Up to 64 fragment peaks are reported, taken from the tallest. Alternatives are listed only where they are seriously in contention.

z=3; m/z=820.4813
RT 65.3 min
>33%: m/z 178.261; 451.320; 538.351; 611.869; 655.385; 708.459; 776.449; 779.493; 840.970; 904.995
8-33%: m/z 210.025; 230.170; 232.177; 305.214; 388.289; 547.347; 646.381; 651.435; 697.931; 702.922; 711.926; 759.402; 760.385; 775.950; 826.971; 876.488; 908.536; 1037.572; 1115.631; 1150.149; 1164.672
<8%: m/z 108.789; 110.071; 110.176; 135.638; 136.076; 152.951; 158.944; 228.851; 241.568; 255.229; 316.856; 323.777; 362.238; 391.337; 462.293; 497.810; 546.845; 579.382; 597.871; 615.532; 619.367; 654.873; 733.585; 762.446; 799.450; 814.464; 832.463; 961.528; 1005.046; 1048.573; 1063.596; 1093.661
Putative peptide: [+304.2071]-GK[+304.2071]EAVESLEEAGLSK[+304.2071]
Assignment confidence: almost certain, 99%
Runners-up: none in contention
PTMs: a TMTpro tag on the N-terminus, a TMTpro tag on K2 and a TMTpro tag on K15
Theoretical neutral mass: 2458.4101 Da
Intensity explained: 61%
Protein: EH domain-binding protein 1-like protein 1 (Ehbp1l1, Q99MS7)
Stretches of unproven order: K2-E3
Interpreted peaks: 451.320 [y1]; 538.351 [y2]; 651.435 [y3]; 708.459 [y4]; 779.493 [y5]; 908.536 [y6]; 1037.572 [y7]; 362.238 [b1]; 462.293 [b3^2]; 497.810 [b4^2]; 547.347 [b5^2]; 611.869 [b6^2]; 655.385 [b7^2]; 711.926 [b8^2]; 776.449 [b9^2]; 840.970 [b10^2]; 876.488 [b11^2]; 904.995 [b12^2]; 961.528 [b13^2]; 1005.046 [b14^2]; 646.381 [b7-H2O^2]; 702.922 [b8-H2O^2]; 832.463 [b10-NH3^2]; 814.464 [parent-H2O^3]; 305.214 [whole tag]

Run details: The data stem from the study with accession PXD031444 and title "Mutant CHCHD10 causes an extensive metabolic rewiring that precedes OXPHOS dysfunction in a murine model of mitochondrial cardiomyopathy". Sample origin: Mus musculus. Recorded for this sample: material: heart. The sample was digested using trypsin. MS instrument: Orbitrap Fusion Lumos | fragmentation: HCD.